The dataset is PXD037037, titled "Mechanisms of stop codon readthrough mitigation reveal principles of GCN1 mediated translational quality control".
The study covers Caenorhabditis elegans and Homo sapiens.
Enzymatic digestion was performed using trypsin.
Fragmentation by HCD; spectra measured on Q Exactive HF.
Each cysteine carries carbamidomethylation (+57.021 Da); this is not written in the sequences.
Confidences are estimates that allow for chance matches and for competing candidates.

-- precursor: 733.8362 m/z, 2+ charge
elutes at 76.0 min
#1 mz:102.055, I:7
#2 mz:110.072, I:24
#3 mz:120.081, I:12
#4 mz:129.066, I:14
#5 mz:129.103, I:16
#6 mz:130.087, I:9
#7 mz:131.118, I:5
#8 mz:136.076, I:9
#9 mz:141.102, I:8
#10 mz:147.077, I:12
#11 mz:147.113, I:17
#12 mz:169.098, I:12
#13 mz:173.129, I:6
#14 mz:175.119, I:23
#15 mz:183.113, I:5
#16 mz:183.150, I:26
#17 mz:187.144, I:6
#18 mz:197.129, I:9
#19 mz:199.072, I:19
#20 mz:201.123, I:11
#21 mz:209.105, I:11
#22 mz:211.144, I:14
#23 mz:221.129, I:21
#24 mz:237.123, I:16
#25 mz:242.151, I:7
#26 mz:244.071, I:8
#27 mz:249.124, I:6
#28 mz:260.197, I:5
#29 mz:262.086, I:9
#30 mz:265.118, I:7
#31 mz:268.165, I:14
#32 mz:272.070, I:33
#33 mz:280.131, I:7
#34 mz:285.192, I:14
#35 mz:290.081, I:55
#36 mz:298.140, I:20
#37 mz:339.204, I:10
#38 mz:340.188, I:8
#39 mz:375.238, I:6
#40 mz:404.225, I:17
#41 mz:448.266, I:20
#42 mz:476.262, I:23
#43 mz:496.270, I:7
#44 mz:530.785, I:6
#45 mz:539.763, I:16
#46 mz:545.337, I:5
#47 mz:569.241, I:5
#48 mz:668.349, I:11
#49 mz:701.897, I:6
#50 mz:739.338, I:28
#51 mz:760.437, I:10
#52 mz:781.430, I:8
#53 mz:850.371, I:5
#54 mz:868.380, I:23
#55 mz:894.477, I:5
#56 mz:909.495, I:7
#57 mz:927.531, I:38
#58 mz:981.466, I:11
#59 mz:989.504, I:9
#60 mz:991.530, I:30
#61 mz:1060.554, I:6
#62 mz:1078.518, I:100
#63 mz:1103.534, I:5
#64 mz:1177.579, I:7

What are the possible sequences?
{"ECVPLEGYDQTR": "99%"}

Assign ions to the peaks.
102.055 → a1
136.076 → immonium Y
175.119 → y1
262.086 → a2
272.070 → b2-H2O
290.081 → b2
340.188 → internal PLE
404.225 → y3
539.763 → y9^2
739.338 → y6
850.371 → y7-H2O
868.380 → y7
981.466 → y8
1078.518 → y9
1177.579 → y10
Likely interfering peptide: APVAHPPYINM[Oxidation]IK (2+, m/z 733.90): y1 147.113, b2 169.098, y2 260.197, b3 268.165, b4 339.204, b5 476.262, y7 894.477, y8 991.530, b10 1060.554